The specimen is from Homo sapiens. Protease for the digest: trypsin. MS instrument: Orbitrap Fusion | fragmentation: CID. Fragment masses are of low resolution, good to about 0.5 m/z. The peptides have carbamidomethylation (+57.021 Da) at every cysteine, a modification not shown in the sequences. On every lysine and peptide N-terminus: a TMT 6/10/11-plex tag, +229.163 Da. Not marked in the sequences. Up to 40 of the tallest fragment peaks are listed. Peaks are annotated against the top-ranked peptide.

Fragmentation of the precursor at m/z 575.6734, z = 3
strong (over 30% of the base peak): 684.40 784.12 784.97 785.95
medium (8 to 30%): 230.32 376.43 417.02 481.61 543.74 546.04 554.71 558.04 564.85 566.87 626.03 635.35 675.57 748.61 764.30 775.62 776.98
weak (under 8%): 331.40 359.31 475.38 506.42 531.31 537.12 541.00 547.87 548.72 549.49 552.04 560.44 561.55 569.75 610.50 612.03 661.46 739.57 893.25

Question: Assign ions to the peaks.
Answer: 376.43 y1+; 475.38 y2+; 417.02 y3++; 481.61 y4++; 546.04 y5++; 610.50 y6++; 684.40 y7++; 506.42 b2+; 635.35 b3+; 764.30 b4+; 626.03 b6++; 675.57 b7++; 331.40 a1+

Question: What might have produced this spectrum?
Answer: EFEEEKVK
Confidence in the match: very high, 99%